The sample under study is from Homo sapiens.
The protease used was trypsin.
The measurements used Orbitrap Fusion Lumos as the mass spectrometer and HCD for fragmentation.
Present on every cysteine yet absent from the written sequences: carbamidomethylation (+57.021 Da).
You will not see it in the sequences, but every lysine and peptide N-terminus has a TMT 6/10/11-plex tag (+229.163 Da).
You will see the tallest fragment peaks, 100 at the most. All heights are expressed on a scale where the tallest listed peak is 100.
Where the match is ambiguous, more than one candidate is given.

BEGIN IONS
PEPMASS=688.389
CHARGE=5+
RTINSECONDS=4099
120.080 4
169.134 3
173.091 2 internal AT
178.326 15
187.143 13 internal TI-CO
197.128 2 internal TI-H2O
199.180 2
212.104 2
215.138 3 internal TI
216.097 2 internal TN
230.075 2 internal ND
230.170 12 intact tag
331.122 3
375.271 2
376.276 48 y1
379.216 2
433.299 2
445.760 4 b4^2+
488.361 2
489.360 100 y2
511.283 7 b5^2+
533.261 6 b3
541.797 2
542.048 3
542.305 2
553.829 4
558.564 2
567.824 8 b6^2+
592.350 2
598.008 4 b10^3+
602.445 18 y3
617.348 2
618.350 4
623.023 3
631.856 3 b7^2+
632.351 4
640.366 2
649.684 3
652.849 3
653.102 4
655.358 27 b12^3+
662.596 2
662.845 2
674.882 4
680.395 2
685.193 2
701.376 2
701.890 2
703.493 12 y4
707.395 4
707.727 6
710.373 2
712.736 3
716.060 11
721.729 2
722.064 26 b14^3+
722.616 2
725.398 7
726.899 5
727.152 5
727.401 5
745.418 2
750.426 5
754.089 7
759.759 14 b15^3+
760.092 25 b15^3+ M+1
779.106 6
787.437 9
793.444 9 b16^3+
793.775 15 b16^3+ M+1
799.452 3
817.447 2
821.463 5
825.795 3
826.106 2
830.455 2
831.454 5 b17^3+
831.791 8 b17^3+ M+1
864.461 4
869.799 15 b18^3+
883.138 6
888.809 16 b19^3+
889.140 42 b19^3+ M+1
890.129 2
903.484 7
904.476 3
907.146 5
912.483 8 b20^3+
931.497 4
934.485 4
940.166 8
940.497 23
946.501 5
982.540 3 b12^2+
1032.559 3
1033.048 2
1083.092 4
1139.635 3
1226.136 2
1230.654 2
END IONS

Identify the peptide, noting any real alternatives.
GMDKMIQDGKGDVTITNDGATILK - 0.99

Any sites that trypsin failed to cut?
The enzyme failed to cut after K4 and K10, giving a count of 2.